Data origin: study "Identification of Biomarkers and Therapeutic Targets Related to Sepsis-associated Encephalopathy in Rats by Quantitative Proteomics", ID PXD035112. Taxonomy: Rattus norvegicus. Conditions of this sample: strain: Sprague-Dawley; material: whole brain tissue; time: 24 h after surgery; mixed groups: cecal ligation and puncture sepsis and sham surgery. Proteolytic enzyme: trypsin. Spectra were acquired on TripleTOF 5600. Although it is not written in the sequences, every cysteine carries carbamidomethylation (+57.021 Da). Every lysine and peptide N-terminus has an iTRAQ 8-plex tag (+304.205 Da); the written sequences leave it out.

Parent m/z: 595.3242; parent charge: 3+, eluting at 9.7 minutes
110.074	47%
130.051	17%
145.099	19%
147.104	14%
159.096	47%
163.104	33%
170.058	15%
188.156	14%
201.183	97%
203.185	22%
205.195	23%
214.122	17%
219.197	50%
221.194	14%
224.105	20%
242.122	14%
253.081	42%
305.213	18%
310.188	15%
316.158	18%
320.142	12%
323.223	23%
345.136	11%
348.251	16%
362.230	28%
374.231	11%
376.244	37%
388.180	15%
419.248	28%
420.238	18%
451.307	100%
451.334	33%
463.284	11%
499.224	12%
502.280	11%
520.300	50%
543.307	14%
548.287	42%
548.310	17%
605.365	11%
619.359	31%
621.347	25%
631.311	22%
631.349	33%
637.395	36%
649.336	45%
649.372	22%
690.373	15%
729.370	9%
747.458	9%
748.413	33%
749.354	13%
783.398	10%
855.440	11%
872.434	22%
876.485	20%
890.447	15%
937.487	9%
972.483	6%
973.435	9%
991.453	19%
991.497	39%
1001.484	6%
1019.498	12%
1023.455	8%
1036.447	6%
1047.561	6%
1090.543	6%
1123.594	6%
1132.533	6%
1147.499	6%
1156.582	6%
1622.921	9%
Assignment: GGETPGSEQWK
Reliability: 99%
Next best: none
PTMs: only the fixed ones | Elemental formula: C64[13C]14H122N20[15N]2O25 | Matched intensity: 29% | Bond coverage: 8 of 10 | Protein: C-Jun-amino-terminal kinase-interacting protein 4 (Spag9, A0A0G2K6E8) | Organism: Rattus norvegicus
Peaks accounted for:
451.307  y(1)
637.395  y(2)
362.230  b(1)
419.248  b(2)
548.287  b(3)
649.336  b(4)
890.447  b(7)
1019.498  b(8)
748.413  y(3)-NH3
876.485  y(4)-H2O
872.434  b(7)-H2O
1001.484  b(8)-H2O
520.300  a(3)
621.347  a(4)